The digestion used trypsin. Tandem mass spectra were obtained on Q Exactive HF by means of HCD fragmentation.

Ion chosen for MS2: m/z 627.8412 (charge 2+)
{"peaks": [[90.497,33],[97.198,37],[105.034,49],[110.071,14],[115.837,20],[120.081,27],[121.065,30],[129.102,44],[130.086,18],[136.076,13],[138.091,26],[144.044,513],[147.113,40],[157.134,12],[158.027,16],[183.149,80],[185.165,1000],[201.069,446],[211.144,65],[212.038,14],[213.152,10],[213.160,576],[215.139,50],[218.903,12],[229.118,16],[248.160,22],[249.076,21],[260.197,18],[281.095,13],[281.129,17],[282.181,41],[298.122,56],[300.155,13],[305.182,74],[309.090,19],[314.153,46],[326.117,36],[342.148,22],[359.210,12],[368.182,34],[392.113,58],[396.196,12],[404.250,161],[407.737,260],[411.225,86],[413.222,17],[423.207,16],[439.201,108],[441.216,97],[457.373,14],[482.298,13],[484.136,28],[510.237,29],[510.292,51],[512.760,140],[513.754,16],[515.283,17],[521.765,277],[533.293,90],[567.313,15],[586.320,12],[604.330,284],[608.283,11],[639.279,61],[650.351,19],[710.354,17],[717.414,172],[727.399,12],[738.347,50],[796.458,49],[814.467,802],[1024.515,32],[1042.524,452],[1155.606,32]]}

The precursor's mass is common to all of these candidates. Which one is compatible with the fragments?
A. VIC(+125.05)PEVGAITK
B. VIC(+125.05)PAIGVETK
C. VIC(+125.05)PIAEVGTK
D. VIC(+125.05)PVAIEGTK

It's C: VIC(+125.05)PIAEVGTK. Match counts for b and y ions: 11 for A, 12 for B, 15 for C and 12 for D.

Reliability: 99%
Peak assignments:
129.10: y1-H2O
130.09: y1-NH3
147.11: y1
183.15: PI-CO internal
185.17: a2
211.14: PI internal
213.16: b2
229.12: EV internal
248.16: y2
282.18: PIA internal
298.12: C(+125.05)P-CO internal
300.16: AEV internal
305.18: y3
314.15: IC(+125.05)-CO internal
326.12: C(+125.05)P internal
342.15: IC(+125.05) internal
359.21: y7++
404.25: y4
407.74: y8++
411.23: PIAE internal
413.22: a3
423.21: b3-H2O
439.20: IC(+125.05)P internal
441.22: b3
510.24: C(+125.05)PIA internal
510.29: PIAEV internal
512.76: y9-H2O++
515.28: y5-H2O
521.77: y9++
533.29: y5
567.31: PIAEVG internal
586.32: y6-H2O
604.33: y6
717.41: y7
796.46: y8-H2O
814.47: y8
1024.52: y9-H2O
1042.52: y9
1155.61: y10